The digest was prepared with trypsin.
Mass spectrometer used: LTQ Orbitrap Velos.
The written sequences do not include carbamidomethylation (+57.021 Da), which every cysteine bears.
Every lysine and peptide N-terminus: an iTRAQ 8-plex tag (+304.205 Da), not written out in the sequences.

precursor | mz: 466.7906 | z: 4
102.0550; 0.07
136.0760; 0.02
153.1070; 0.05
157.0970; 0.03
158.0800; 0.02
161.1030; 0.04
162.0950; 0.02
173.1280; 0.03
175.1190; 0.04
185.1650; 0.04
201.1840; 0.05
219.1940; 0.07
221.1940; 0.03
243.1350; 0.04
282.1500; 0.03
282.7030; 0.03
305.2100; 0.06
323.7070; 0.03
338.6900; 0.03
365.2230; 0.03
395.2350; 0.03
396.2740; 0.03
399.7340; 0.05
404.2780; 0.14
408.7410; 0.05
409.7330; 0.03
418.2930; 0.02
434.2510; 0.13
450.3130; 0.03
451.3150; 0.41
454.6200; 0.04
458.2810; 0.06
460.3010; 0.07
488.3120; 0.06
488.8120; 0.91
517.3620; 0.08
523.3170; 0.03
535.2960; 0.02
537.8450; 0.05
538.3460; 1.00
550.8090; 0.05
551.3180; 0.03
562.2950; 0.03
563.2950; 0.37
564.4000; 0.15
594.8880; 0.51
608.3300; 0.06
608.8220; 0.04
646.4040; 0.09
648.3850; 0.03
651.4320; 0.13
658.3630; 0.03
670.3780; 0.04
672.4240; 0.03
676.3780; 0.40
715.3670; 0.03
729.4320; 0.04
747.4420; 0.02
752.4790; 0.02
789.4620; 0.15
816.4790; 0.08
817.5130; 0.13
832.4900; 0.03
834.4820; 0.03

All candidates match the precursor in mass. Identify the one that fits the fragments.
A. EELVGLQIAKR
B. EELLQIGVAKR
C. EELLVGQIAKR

C, which is EELLVGQIAKR.

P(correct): 99%
Fragment ions: 538.3460: y7^2; 488.8120: y6^2; 594.8880: y8^2; 676.3780: b3; 563.2950: b2; 789.4620: b4; 434.2510: b1; 651.4320: y9^2; 460.3010: y5^2; 102.0550: immonium E; 305.2100: cleaved tag; 175.1190: y1; 243.1350: internal-EL; 658.3630: b3-18; 396.2740: y4^2; 157.0970: internal-VG; 648.3850: a3; 535.2960: a2